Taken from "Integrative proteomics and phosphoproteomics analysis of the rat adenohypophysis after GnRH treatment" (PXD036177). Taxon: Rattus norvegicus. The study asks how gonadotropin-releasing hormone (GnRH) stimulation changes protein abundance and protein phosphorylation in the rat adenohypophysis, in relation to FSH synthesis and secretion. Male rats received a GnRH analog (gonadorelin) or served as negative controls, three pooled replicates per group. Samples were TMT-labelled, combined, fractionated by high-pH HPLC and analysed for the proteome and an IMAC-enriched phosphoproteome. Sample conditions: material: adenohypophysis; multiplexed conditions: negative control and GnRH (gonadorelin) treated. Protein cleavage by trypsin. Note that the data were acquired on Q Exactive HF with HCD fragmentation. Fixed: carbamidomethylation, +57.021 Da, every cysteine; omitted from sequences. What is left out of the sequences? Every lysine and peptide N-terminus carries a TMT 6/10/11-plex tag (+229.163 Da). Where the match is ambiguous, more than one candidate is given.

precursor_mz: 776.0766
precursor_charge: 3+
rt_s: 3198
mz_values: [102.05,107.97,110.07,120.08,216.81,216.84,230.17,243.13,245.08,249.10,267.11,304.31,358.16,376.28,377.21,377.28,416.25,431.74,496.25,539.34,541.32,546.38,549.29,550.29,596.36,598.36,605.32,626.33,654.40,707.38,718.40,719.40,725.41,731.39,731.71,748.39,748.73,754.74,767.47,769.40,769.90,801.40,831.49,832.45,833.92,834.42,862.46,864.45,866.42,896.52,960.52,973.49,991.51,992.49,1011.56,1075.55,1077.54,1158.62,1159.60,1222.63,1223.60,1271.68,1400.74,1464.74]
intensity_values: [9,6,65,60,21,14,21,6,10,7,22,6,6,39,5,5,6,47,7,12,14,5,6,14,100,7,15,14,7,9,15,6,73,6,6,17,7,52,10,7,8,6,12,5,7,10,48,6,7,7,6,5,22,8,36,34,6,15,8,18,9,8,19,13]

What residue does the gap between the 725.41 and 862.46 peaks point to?
The gap is 137.05, which matches histidine (H), residue mass 137.06.

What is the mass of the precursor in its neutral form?
2325.208 Da = 3 × (m/z − 1.00728).

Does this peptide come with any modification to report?
Yes. Present: oxidation on M1.

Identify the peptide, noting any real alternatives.
M[Oxidation]LDLLEDFLEHEGYK (0.99)

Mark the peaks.
y3	596.36
y4	725.41
imm. H	110.07
imm. F	120.08
parent-CH4SO(3+)	754.74
y5	862.46
y5(2+)	431.74
y1	376.28
b7-CH4SO	1011.56
b7	1075.55
EH internal	267.11
y6	991.51
cleaved tag	230.17
b10-CH4SO	1400.74
b8	1222.63
b8-CH4SO	1158.62
b4	718.40
b3	605.32
b3-CH4SO	541.32
y8(2+)	626.33
b10	1464.74
y2	539.34
b5	831.49
ED internal	245.08
y4-H2O	707.38
imm. E	102.05
y6(2+)	496.25
EH-H2O internal	249.10
b6-CH4SO	896.52
b6	960.52
b11(2+)	801.40
LED internal	358.16
LE internal	243.13
b1	377.21
y6-H2O	973.49

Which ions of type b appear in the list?
b1, b3, b4, b5, b6, b7, b8, b10 and b11.

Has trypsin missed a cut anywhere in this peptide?
No.

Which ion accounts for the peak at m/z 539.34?
Peak m/z 539.34 -> y2: the last 2 residues (YK), charge 1+.